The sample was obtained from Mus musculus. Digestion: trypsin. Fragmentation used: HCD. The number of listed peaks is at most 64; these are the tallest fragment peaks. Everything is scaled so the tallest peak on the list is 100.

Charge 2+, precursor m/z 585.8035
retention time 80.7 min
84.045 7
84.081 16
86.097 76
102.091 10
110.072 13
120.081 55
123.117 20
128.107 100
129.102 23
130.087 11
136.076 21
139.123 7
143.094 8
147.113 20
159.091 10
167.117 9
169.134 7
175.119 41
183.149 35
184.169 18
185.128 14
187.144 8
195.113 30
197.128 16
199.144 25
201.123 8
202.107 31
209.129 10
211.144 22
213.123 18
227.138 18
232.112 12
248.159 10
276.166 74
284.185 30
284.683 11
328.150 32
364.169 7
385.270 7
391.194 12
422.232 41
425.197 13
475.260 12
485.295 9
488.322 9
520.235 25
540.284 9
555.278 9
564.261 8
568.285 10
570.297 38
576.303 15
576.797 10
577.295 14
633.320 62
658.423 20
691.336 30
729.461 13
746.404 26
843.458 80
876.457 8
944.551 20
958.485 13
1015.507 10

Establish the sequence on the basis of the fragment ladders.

The neutral mass is 1169.592 Da for the 2+ precursor at m/z 585.8035.

y series | from C-terminus | start H2O + H+ (19.018):
y1 175.119: +156.101 = R
y2 276.166: +101.047 = T
y3 391.194: +115.028 = D
y4 520.235: +129.041 = E
y5 633.320: +113.085 = L/I
y6 746.404: +113.084 = L/I
y7 843.458: +97.054 = P
y8 958.485: +115.027 = D
y9 1015.507: +57.022 = G
Remainder from the last y ion to MH+: 155.09 = L/I with the terminal +42.01

With a proton (1.007) as the starting point, the b ladder from the N-terminus reads:
b 213.123: +212.116 = an unread stretch
b 328.150: +115.027 = D

With a calculated mass of 1169.593 Da, (ac)-LGDPLLEDTR is the matched peptide. The ladders do not distinguish L from I.

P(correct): 0.85
Fragment annotation:
y1 175.12
y2 276.17
y3 391.19
y4 520.24
y5 633.32
y6 746.40
y7 843.46
y7 2+ 422.23
y8 958.49
y9 1015.51
b2 213.12
b3 328.15
b2-H2O 195.11
a1 128.11
a2 185.13
p-H2O 2+ 576.80
p-NH3 2+ 577.30
internal-PL-CO 183.15
internal-PL 211.14
Imm-E-H2O 84.05
Imm-L/I 86.10